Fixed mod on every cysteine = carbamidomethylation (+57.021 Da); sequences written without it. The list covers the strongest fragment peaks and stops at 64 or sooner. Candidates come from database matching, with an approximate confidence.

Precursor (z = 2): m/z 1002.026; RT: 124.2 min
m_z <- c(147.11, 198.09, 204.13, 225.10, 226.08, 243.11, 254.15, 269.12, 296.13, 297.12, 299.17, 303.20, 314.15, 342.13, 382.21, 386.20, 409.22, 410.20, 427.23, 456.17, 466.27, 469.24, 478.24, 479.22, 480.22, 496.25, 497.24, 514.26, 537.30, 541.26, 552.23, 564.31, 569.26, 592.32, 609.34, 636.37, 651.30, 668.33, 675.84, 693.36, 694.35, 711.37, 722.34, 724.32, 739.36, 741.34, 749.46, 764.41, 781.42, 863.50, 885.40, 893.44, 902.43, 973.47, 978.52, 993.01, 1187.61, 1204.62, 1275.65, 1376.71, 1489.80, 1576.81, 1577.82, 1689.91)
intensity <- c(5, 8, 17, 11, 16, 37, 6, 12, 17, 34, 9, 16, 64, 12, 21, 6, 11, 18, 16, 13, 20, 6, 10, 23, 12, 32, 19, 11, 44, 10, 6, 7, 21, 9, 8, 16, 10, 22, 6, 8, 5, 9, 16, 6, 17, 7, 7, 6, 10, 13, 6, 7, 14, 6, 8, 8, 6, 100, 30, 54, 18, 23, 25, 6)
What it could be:
#1 QNALSITAPEDNLVAYVGK (confidence 0.99)
Mods: none | Molecular formula: C88H143N23O30 | Calculated monoisotopic mass: 2002.0371 Da | Explained intensity: 74% | Bonds covered: 16 of 18 | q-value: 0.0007 | Protein match: FecR protein domain-containing protein (Bd3031, Q6MIW4) | Position in protein: 535-553 | Species: Bdellovibrio bacteriovorus | Precursor neutral mass: 2002.037 Da
Matched peaks: 147.11 = y1, 204.13 = y2, 225.10 = b2-H2O, 226.08 = b2-NH3, 243.11 = b2, 296.13 = b3-H2O, 297.12 = b3-NH3, 299.17 = internal-NAL, 303.20 = y3, 314.15 = b3, 342.13 = internal-PED, 386.20 = internal-NALS, 409.22 = b4-H2O, 410.20 = b4-NH3, 427.23 = b4, 456.17 = internal-PEDN, 466.27 = y4, 496.25 = b5-H2O, 514.26 = b5, 537.30 = y5, 569.26 = internal-PEDNL, 609.34 = b6-H2O, 636.37 = y6, 668.33 = internal-PEDNLV, 711.37 = b7-NH3, 749.46 = y7, 781.42 = b8-H2O, 863.50 = y8, 978.52 = y9, 993.01 = prec-H2O^2, 1204.62 = y11, 1275.65 = y12, 1376.71 = y13, 1489.80 = y14, 1576.81 = y15, 1577.82 = y15 isotope, 1689.91 = y16

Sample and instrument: Recorded for this sample: organism: Bdellovibrio bacteriovorus; material: cells; extract: whole cell extract; method: Q Exactive, HCD, 120 min gradient. Proteins were proteolysed with trypsin. The fragmentation method was HCD.